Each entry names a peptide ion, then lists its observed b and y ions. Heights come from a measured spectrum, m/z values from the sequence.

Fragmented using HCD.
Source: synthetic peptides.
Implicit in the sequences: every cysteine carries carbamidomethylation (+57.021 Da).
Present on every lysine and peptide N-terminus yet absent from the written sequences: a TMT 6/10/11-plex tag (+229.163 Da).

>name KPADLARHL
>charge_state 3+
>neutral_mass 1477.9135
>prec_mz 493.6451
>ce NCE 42
peak_mz	RA [%]	Annotation
132.102	2	y1
269.161	35	y2
294.218	25	b1^2+
342.744	1	b2^2+
378.263	3	b3^2+
425.262	3	y3
435.776	100	b4^2+
492.318	23	b5^2+
496.299	13	y4
527.837	23	b6^2+
587.428	10	b1
609.383	33	y5
724.410	6	y6
795.447	5	y7
870.545	4	b4
892.500	29	y8
983.629	2	b5
END

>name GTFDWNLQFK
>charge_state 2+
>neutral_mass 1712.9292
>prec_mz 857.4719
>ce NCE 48
peak_mz	RA [%]	Annotation
287.192	39	b1
376.276	16	y1
388.239	33	b2
523.344	8	y2
535.308	16	b3
650.335	100	b4
836.414	4	b5
950.457	4	b6
1063.541	1	b7
END

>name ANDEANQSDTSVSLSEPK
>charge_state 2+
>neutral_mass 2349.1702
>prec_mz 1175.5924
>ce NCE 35
peak_mz	RA [%]	Annotation
301.207	7	b1
376.276	8	y1
415.250	6	b2
473.328	100	y2
530.277	34	b3
602.371	8	y3
659.320	17	b4
689.403	18	y4
730.357	13	b5
802.487	7	y5
844.400	13	b6
889.519	18	y6
972.458	13	b7
988.588	4	y7
1059.490	5	b8
1075.620	5	y8
1174.517	22	b9
1176.667	11	y9
1275.565	6	b10
1291.694	4	y10
1362.597	7	b11
1378.726	6	y11
1461.666	7	b12
1506.785	2	y12
1548.698	6	b13
1620.828	3	y13
1661.782	3	b14
1691.865	2	y14
1748.814	3	b15
1820.907	3	y15
1877.856	6	b16
END

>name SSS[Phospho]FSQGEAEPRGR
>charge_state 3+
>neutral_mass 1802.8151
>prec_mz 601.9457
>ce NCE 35
peak_mz	RA [%]	Annotation
175.119	38	y1
232.140	8	y2
243.151	100	y4^2+
317.202	5	b1
343.191	43	y6^2+
404.234	5	b2
407.712	5	y7^2+
436.223	11	y8^2+
485.294	16	y4
500.252	8	y9^2+
543.768	14	y10^2+
617.302	30	y11^2+
685.374	7	y6
871.438	7	y8
END

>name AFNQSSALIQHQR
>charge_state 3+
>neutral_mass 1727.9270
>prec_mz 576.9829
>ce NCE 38
peak_mz	RA [%]	Annotation
175.119	57	y1
301.207	60	b1
303.178	30	y2
341.193	12	y5^2+
440.236	51	y3
448.276	67	b2
562.319	100	b3
568.295	89	y4
681.379	82	y5
690.377	37	b4
777.409	22	b5
794.463	47	y6
864.441	18	b6
865.500	36	y7
935.478	34	b7
952.532	30	y8
1039.564	16	y9
1048.562	16	b8
END